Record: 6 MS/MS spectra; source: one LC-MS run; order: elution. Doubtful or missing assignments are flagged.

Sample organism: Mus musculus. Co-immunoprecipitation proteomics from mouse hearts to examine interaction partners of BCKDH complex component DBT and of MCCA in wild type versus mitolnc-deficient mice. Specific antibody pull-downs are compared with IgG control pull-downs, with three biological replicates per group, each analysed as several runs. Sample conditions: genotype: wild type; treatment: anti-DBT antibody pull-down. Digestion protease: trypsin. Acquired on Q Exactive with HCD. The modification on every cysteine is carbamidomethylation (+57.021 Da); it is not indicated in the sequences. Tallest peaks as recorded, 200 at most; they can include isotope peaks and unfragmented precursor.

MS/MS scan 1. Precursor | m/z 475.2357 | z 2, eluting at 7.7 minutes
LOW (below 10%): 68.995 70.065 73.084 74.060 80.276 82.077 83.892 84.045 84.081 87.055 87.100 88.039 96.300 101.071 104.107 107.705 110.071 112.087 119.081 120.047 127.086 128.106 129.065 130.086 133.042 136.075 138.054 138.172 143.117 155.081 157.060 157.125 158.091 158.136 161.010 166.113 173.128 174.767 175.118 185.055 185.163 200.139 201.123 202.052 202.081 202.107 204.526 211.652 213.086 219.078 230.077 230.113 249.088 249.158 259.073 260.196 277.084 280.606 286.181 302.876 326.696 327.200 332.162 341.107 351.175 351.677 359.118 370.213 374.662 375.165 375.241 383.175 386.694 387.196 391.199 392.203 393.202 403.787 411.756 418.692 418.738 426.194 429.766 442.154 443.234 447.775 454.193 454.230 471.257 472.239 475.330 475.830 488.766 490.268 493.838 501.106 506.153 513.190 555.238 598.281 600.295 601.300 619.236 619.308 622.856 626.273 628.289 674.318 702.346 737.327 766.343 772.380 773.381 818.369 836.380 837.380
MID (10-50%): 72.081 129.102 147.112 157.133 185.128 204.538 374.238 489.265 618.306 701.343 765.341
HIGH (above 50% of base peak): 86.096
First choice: LAM[Oxidation]EN[Deamidated]NIK (95%)
Modifications: oxidation on M3 and deamidation on N5
Bonds covered: 7 of 7
Peak annotations: 86.096 (Imm-L/I), 157.133 (a2), 489.265 (y4), 185.128 (b2), 374.238 (y3), 147.112 (y1), 701.343 (y6-CH4SO), 618.306 (y5), 765.341 (y6), 129.102 (y1-H2O), 84.081 (Imm-K-NH3), 772.380 (y7-CH4SO), 351.175 (y6-CH4SO^2), 836.380 (y7), 386.694 (y7-CH4SO^2), 130.086 (y1-NH3), 383.175 (y6^2), 600.295 (y5-H2O), 260.196 (y2), 230.077 (N[Deamidated]N internal), 84.045 (Imm-E-H2O), 219.078 (AM[Oxidation] internal), 773.381 (y7-CH4SO 13C), 87.100 (Imm-L/I 13C), 766.343 (y6 13C), 359.118 (EN[Deamidated]N internal), 490.268 (y4 13C), 374.662 (y6-NH3^2), 626.273 (b6-CH4SO), 837.380 (y7 13C), 351.677 (y6-CH4SO^2 13C), 387.196 (y7-CH4SO^2 13C), 341.107 (EN[Deamidated]N-H2O internal), 506.153 (M[Oxidation]EN[Deamidated]N internal), 277.084 (M[Oxidation]E internal), 619.308 (y5 13C), 702.346 (y6-CH4SO 13C), 472.239 (y4-NH3), 418.692 (y7^2), 601.300 (y5-H2O 13C), 471.257 (y4-H2O), 249.088 (M[Oxidation]E-CO internal), 332.162 (b3), 87.055 (Imm-N), 375.241 (y3 13C), 818.369 (y7-H2O), 202.081 (N[Deamidated]N-CO internal), 443.234 (p-CH4SO^2), 158.136 (a2 13C), 259.073 (M[Oxidation]E-H2O internal), 375.165 (y6-NH3^2 13C)

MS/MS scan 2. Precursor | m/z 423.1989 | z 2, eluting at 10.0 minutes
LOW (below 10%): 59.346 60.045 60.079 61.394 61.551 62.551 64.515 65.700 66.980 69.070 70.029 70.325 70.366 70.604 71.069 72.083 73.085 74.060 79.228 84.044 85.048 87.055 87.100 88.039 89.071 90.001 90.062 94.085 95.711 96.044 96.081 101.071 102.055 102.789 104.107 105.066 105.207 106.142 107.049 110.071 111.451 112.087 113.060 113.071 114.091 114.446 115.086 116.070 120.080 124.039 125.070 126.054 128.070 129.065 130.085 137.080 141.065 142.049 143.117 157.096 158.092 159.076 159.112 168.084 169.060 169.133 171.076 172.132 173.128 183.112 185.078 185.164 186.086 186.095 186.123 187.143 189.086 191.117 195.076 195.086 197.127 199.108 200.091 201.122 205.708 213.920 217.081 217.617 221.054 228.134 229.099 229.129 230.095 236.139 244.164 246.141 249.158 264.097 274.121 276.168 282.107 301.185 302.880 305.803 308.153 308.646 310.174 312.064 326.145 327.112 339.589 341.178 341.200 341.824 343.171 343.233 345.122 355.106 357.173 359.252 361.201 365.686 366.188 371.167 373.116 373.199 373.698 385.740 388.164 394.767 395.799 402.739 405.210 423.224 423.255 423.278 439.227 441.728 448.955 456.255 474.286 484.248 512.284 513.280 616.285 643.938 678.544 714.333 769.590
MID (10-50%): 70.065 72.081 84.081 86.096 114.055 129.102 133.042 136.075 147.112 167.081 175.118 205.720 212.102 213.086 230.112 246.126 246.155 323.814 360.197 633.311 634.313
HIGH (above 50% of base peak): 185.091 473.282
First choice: [Delta:H(2)C(2)]-DACLNAR (80%)
Peak annotations: 185.091 (a2), 473.282 (y4), 86.096 (Imm-L/I), 633.311 (y5), 360.197 (y3), 213.086 (b2), 175.118 (y1), 133.042 (Imm-C(cam)), 114.055 (a1), 246.155 (y2), 634.313 (y5 13C), 246.126 (CL-CO internal), 474.286 (y4 13C), 343.171 (y3-NH3), 158.092 (y1-NH3), 616.285 (y5-NH3), 87.055 (Imm-N), 456.255 (y4-NH3), 373.116 (b3), 112.087 (Imm-R-NH3), 274.121 (CL internal), 186.095 (a2 13C), 229.129 (y2-NH3), 87.100 (Imm-L/I 13C), 388.164 (CLN internal), 88.039 (Imm-D), 345.122 (a3), 355.106 (b3-H2O), 228.134 (LN internal), 195.076 (b2-H2O), 308.646 (y5-NH3^2), 186.086 (NA internal), 361.201 (y3 13C), 142.049 (b1)

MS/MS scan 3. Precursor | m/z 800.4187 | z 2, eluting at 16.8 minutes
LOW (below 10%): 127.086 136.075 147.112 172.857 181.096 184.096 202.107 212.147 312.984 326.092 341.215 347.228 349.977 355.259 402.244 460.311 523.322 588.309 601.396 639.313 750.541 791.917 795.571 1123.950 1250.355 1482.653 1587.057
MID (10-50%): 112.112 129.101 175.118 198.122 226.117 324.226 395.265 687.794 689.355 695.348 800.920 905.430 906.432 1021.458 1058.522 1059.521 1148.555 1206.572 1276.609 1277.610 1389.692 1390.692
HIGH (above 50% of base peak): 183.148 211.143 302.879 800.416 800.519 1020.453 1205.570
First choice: [Delta:H(2)C(2)]-ALLAGKDSETGENIR (85%)
Modifications: an acetaldehyde adduct on the N-terminus
Bonds covered: 10 of 14
Peak annotations: 183.148 (a2), 211.143 (b2), 800.416 (p^2), 1020.453 (y9), 1205.570 (y11), 324.226 (b3), 800.920 (p^2 13C), 1276.609 (y12), 905.430 (y8), 1021.458 (y9 13C), 1389.692 (y13), 1206.572 (y11 13C), 689.355 (y6), 1277.610 (y12 13C), 1390.692 (y13 13C), 695.348 (y13^2), 175.118 (y1), 1148.555 (y10), 906.432 (y8 13C), 395.265 (b4), 588.309 (y5), 402.244 (y3), 212.147 (b2 13C)

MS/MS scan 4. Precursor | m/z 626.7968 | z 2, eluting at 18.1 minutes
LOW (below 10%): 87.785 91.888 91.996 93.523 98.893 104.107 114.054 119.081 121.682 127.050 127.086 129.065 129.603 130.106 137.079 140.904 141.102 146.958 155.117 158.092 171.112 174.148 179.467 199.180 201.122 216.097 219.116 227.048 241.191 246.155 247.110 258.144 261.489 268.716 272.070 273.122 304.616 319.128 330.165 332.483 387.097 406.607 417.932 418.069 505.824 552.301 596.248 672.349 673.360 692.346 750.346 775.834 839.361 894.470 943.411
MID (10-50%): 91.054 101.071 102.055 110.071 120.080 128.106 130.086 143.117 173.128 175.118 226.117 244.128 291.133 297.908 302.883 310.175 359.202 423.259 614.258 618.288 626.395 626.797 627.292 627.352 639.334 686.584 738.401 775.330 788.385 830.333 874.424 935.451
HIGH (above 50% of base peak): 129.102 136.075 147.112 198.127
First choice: CQ[Ammonia-loss]DKVSELYK (75%)
Peak annotations: 129.102 (y1-H2O), 136.075 (Imm-Y), 147.112 (y1), 626.797 (p^2), 310.175 (y2), 130.086 (y1-NH3), 639.334 (y5), 738.401 (y6), 614.258 (b5), 830.333 (b7), 618.288 (p-NH3^2), 423.259 (y3), 102.055 (Imm-E), 596.248 (b5-H2O), 330.165 (SEL internal), 272.070 (b2), 552.301 (y4), 943.411 (b8), 137.079 (Imm-Y 13C), 130.106 (y1-H2O 13C), 387.097 (b3)

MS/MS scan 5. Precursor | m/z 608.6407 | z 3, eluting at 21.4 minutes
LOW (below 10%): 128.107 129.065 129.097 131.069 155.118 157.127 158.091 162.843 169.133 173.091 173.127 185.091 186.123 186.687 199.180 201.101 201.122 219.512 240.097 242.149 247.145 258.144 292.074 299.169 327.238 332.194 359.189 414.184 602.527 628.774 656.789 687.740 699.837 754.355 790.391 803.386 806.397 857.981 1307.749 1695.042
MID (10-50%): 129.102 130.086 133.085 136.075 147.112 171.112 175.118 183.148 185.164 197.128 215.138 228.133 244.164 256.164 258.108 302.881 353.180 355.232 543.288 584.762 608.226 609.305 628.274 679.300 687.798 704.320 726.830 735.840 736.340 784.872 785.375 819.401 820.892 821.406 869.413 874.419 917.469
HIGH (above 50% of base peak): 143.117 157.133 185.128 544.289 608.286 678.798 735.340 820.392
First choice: AIAVLTSGGDAQGMNAAVR with a sodium ion in place of a proton (+21.982 Da) (unlocalised) (40%)
Peak annotations: 735.340 (y15^2), 820.392 (y17^2), 157.133 (a2), 185.128 (b2), 678.798 (y14^2), 143.117 (AV-CO internal), 820.892 (y17^2 13C), 735.840 (y15^2 13C), 256.164 (b3), 784.872 (y16^2), 175.118 (y1), 679.300 (y14^2 13C), 628.274 (y13^2), 785.375 (y16^2 13C), 171.112 (AV internal), 215.138 (LT internal), 197.128 (LT-H2O internal), 355.232 (b4), 736.340 (y15^2 13C2), 726.830 (y15-NH3^2), 584.762 (y12^2), 327.238 (a4), 628.774 (y13^2 13C), 242.149 (AAV internal), 359.189 (LTSG internal), 158.091 (y1-NH3)

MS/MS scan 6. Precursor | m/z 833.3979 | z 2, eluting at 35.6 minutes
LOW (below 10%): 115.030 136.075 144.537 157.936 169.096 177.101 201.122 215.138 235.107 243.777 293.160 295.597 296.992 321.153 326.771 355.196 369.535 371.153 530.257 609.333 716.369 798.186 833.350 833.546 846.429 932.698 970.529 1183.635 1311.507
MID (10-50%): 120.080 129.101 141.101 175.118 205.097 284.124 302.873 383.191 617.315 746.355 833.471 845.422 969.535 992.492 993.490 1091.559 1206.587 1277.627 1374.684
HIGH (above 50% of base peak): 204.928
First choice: GFSPADVFVQ[Deamidated]WQQR (95%)
Modifications: deamidation on Q10
Bonds covered: 10 of 13
Peak annotations: 992.492 (y7), 284.124 (PAD internal), 120.080 (Imm-F), 746.355 (y5), 845.422 (y6), 1091.559 (y8), 175.118 (y1), 617.315 (y4), 993.490 (y7 13C), 1277.627 (y10), 1374.684 (y11), 383.191 (PADV internal), 205.097 (b2), 1206.587 (y9), 371.153 (SPAD internal), 177.101 (a2), 846.429 (y6 13C), 530.257 (PADVF internal)